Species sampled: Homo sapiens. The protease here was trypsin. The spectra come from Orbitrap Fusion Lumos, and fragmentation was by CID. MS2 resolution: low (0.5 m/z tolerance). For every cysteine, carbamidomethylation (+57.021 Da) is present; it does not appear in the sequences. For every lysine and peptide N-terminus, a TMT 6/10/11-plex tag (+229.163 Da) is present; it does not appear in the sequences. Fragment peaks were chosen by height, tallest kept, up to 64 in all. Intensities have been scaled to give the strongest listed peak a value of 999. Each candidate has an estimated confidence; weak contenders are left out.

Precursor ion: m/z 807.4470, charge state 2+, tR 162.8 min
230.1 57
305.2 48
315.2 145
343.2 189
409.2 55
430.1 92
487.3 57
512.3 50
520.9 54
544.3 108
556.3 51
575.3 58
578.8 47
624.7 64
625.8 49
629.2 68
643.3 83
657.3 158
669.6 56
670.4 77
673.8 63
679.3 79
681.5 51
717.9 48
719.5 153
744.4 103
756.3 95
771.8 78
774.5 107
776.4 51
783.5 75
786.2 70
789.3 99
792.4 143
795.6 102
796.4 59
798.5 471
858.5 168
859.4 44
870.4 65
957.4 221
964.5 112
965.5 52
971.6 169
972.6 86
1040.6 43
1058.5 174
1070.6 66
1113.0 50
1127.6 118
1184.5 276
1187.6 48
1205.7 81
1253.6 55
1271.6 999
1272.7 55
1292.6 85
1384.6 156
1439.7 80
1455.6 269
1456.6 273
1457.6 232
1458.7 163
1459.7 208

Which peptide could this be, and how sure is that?
ISGGLSNLSFSFR
Match confidence: confident

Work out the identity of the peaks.
y_2-NH3	305.2
a_1	315.2
b_1	343.2
y_3	409.2
b_2	430.1
b_3	487.3
b_4	544.3
y_4	556.3
y_5	643.3
b_5	657.3
b_6	744.4
y_6	756.3
prec-H2O++	798.5
b_7	858.5
b_7 13C	859.4
y_7	870.4
y_8	957.4
b_8	971.6
b_8 13C	972.6
b_9-H2O	1040.6
b_9	1058.5
y_9	1070.6
y_10	1127.6
y_11	1184.5
b_10-H2O	1187.6
b_10	1205.7
y_12-H2O	1253.6
y_12	1271.6
y_12 13C	1272.7
b_11	1292.6
b_12	1439.7

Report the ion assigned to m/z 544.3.
The ion b_4 accounts for m/z 544.3: the first 4 residues (ISGG), charge 1+.

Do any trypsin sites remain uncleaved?
Count: 0.

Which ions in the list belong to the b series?
b1, b2, b3, b4, b5, b6, b7, b8, b9, b10, b11 and b12.

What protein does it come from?
Methionine synthase (MTR, Q99707), residues 573 to 585.